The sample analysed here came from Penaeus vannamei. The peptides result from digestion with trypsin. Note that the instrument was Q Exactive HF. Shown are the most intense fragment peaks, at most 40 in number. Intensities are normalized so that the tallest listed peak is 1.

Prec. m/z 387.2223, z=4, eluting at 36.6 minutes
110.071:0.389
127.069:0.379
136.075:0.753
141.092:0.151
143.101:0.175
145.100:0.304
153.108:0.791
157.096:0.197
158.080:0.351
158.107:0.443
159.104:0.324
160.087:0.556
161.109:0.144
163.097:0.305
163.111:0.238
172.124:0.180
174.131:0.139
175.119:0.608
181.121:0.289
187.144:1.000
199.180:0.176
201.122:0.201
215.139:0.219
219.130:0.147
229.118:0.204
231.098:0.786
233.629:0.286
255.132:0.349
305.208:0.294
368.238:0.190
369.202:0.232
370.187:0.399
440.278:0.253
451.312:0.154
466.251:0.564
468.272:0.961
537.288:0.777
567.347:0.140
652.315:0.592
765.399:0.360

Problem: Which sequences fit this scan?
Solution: [+304.2054]-YVTIIDAPGHR (confidence 0.99)

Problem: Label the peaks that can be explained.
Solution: immonium H = 110.071, immonium Y = 136.075, y1 = 175.119, y4^2 = 233.629, y3 = 369.202, a1 = 440.278, y4 = 466.251, b1 = 468.272, y5 = 537.288, b2 = 567.347, y6 = 652.315, y7 = 765.399

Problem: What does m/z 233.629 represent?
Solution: Ion y4^2 is the peak at m/z 233.629: the last 4 residues (PGHR), charge 2+.

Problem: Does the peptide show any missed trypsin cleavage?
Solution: The peptide contains none.

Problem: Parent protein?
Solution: Elongation factor 1-alpha (EF1A, E3T0W9), residues 86 to 96; number of other genes with the same peptide: 2.

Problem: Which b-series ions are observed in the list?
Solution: b1 and b2.